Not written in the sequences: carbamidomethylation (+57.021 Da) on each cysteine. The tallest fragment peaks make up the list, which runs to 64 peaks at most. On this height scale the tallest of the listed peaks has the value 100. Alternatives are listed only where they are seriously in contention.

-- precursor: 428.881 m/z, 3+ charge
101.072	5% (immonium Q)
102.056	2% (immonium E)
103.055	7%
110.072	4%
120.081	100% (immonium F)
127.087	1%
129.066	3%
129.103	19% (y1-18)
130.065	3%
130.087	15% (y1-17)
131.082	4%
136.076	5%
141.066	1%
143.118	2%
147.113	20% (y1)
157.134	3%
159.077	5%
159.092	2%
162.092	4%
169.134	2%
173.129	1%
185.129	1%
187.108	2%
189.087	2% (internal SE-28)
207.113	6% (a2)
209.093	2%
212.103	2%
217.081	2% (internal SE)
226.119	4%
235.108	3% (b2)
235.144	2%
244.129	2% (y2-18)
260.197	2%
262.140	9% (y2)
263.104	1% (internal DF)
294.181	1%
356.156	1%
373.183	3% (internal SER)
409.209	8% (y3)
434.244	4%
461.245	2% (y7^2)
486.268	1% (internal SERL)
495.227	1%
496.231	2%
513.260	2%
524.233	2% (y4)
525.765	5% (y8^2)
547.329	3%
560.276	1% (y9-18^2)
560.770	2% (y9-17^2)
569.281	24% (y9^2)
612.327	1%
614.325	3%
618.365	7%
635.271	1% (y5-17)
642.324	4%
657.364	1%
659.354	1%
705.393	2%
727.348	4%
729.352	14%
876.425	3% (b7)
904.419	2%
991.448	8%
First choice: FSERLQDFDK
Certainty: secure, 99%
Mods: none
Calculated mass: 1283.6146 Da
Matched intensity: 66%
Precursor neutral mass: 1283.621 Da

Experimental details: The sample material stems from Homo sapiens. Experimental condition: method: Q Exactive, LC-MS/MS. Protease used: trypsin. These are HCD spectra.